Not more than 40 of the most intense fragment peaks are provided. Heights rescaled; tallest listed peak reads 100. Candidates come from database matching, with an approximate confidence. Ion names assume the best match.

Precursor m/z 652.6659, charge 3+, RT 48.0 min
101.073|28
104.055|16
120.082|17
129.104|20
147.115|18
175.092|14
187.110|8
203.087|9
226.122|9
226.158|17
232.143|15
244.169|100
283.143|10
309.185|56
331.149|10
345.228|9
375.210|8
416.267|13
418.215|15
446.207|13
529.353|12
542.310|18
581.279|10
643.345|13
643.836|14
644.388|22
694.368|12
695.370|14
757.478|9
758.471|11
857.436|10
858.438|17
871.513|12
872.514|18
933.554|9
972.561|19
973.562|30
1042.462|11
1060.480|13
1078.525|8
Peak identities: 147.115 y1; 104.055 immonium M; 187.110 a2
Best match: VDGEIVEIDTQDMHLNK (60%)

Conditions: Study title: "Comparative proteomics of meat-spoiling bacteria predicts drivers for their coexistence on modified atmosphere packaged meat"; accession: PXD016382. Sample conditions: material: bacterial cells; medium: meat simulation medium; time: exponential growth phase. The digestion used trypsin. Tandem mass spectra were obtained on Q Exactive HF-X by means of HCD fragmentation.